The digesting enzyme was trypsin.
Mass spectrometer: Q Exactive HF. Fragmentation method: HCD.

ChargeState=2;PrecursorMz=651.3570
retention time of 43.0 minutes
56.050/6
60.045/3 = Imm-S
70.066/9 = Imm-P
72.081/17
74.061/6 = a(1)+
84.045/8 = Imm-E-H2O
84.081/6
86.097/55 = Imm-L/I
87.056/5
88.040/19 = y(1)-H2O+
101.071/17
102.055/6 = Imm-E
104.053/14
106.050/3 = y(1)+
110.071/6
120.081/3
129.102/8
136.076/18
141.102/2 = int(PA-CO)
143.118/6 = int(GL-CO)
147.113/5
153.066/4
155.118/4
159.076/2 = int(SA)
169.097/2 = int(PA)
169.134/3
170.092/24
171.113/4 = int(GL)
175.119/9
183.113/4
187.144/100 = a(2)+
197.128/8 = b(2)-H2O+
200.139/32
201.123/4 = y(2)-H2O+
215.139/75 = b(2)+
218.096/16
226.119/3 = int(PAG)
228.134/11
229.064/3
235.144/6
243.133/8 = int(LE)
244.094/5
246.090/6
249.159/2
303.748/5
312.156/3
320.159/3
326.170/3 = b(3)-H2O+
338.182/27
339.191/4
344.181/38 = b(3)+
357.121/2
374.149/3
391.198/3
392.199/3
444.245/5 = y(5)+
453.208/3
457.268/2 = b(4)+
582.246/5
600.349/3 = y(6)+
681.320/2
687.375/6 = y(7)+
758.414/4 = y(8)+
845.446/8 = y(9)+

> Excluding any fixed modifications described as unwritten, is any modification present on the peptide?
Modifications to report: none.

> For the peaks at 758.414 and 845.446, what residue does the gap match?
The gap comes to 87.032. The residue that fits is serine (S), residue mass 87.032.

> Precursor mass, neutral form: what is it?
1300.699 Da, which is the difference m/z − 1.00728 multiplied by 2.

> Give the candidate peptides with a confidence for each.
TLEISASRPAGLS (almost certain)

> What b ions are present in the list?
b2, b3 and b4.

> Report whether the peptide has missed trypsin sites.
No site was missed.